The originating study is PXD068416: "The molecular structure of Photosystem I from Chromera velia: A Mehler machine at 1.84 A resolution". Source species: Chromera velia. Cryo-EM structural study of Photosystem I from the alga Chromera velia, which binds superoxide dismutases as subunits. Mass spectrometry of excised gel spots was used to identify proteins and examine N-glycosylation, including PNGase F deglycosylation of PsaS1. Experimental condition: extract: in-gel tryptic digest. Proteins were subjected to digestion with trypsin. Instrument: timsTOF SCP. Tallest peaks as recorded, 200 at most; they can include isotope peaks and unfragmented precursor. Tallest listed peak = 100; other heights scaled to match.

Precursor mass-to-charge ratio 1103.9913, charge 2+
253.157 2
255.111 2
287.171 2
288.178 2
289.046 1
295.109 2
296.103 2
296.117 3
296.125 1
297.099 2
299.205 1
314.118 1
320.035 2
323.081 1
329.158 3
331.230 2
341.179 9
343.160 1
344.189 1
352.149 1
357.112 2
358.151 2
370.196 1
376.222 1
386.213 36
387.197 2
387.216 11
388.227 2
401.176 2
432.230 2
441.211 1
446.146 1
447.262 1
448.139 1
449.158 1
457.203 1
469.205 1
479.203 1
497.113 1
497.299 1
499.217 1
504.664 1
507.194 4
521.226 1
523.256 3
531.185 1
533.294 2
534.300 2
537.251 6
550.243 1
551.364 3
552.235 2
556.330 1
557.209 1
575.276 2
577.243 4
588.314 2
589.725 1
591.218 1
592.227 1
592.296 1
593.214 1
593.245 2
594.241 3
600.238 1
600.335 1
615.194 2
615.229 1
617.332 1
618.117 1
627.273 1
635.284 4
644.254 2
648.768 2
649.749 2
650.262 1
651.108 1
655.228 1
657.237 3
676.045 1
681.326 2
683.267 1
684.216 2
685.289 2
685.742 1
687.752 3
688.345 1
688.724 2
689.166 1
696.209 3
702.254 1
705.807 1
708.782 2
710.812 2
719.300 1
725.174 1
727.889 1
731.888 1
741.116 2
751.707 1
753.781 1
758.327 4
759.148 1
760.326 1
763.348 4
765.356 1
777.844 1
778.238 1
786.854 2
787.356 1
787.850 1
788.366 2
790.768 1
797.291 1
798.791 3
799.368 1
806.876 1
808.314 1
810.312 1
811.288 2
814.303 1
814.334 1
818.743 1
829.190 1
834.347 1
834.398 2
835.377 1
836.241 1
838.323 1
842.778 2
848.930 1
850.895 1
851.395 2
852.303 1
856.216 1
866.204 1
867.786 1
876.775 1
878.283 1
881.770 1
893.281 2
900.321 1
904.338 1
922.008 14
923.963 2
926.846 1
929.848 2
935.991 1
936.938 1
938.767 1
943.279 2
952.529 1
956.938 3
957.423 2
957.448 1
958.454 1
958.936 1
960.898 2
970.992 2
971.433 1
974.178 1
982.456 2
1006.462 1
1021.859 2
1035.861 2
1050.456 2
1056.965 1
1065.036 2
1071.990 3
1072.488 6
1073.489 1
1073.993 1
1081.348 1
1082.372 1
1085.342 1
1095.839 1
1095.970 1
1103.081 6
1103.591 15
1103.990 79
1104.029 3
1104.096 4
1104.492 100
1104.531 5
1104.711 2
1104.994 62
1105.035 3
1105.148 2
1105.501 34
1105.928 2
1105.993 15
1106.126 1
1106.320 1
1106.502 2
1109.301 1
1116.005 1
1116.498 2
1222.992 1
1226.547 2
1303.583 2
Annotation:
y4 386.213
y7 758.327
y9 1006.462
y11 1226.547
y14++ 786.854
y15++ 850.895
y17++ 956.938
b2 295.109
b4 507.194
b5 635.284
b6 763.348
b7 834.398
y6-NH3 644.254
y14-H2O++ 777.844
b13-NH3++ 765.356
precursor-CH4SO++ 1071.990
precursor++ 1103.990
y4 isotope 387.216
y14++ isotope 787.356
y15++ isotope 851.395
y17++ isotope 957.448
precursor-CH4SO++ isotope 1072.488
precursor++ isotope 1104.492
precursor++ 2nd isotope 1104.994
precursor++ 3rd isotope 1105.501
Best match: FM[Oxidation]PDKQAFGYTFPC[Carbamidomethyl]DGPGR [fairly high]
Modifications: oxidation on M2 and carbamidomethylation on C14; Molecular formula: C99H139N25O29S2; Error: +3.1 ppm; Bonds covered: 9 of 18; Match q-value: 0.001